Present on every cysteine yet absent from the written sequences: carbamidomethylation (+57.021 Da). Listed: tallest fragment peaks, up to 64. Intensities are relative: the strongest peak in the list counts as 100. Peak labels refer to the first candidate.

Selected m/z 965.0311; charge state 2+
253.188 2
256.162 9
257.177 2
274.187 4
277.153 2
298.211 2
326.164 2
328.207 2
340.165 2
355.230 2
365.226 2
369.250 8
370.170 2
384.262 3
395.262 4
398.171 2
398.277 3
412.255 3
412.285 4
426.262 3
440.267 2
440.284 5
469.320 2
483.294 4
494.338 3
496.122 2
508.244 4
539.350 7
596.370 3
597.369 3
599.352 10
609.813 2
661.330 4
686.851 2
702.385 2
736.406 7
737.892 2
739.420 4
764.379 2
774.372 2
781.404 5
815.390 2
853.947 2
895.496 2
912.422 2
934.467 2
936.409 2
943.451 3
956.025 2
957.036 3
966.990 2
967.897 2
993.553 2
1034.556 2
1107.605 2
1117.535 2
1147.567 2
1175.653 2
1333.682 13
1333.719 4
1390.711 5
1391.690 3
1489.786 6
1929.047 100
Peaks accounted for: y2 (274.19), y5 (599.35), y6 (736.41), y10 (1107.61), y12 (1333.68), y13 (1390.71), y14 (1489.79), b3 (256.16), b4 (369.25), b5 (440.28), b6 (539.35), b7 (596.37), b11 (993.55), y11-H2O^2 (609.81), y13-H2O^2 (686.85), b13-H2O (1175.65), parent-H2O^2 (956.03), parent (1929.05), int ALL (298.21)
Peptide: AALLAVGPENGSIHPLDVR (confidence 99%)
PTMs: none
Elemental formula: C85H141N25O26
Calculated mass: 1928.0480 Da
Precursor mass error: -0.2 ppm
Bond coverage: 10 of 18
Protein: SDR family dehydrogenase, group 9 (CCNA_03061, A0A0H3CC91)
Position in protein: 54-72
Species: Caulobacter vibrioides
Observed mass: 1928.048 Da
Stretches of unproven order: A1-L3, P8-E9, N10-G11, S12-I13, P15-D17, V18-R19

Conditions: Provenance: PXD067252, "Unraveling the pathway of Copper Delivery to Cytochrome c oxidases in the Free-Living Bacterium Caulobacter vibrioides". Organism(s): Caulobacter vibrioides NA1000. The sample: strain: NA1000; material: whole cells. Proteolytic enzyme: trypsin. The data come from timsTOF Pro.